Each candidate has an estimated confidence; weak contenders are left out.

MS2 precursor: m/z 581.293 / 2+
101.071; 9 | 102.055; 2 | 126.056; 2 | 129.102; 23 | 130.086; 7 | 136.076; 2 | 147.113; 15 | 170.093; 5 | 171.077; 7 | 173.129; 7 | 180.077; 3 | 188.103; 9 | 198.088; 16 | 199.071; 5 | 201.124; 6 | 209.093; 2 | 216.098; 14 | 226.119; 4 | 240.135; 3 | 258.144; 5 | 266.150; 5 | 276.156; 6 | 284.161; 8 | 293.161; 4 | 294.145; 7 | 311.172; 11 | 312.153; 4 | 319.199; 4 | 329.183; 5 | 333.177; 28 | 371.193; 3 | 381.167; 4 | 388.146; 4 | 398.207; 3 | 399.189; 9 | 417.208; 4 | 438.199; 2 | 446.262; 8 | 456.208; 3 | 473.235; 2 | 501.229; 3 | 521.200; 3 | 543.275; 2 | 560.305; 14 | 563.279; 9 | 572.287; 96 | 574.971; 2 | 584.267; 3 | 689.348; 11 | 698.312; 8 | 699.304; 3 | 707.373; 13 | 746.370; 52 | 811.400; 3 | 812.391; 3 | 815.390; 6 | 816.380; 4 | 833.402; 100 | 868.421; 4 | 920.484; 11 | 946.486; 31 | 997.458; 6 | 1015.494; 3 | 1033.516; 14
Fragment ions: 147.113: y1 +K, 276.156: y2 +E, 333.177: y3 +G, 446.262: y4 +I, 560.305: y5 +N, 689.348: y6 +E, 746.370: y7 +G, 833.402: y8 +S, 417.208: y8++, 946.486: y9 +I, 1033.516: y10 +S, 216.098: b2 +QS, 329.183: b3 +I, 473.235: b5 +SG, 129.102: y1-H2O, 130.086: y1-NH3, 258.144: y2-H2O, 543.275: y5-NH3, 815.390: y8-H2O, 816.380: y8-NH3, 198.088: b2-H2O, 199.071: b2-NH3, 311.172: b3-H2O, 312.153: b3-NH3, 398.207: b4-H2O, 399.189: b4-NH3, 456.208: b5-NH3, 584.267: b6-H2O, 698.312: b7-H2O, 811.400: b8-H2O, 868.421: b9-H2O, 997.458: b10-H2O, 101.071: a1, 188.103: a2, 572.287: precursor-H2O++, 173.129: internal SI-CO, 201.124: internal SI, 388.146: internal SGEN, 102.055: imm. E
Matches:
1) QSISGENIGEK (99%)
Bond coverage: 10 of 10
Protein's organism: Methanococcus maripaludis
Precursor neutral mass: 1160.571 Da
Residues the ladder does not order: none

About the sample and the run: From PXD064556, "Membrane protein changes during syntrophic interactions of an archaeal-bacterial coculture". Species in the dataset: Nitratidesulfovibrio vulgaris str. Hildenborough and Methanococcus maripaludis S2. Conditions of this sample: treatment: monoculture; material: whole cells; medium: CCMA medium, anaerobic, 37 °C; time: stationary phase. Peptides were produced with trypsin as the protease. Instrument: Orbitrap Exploris 480, HCD.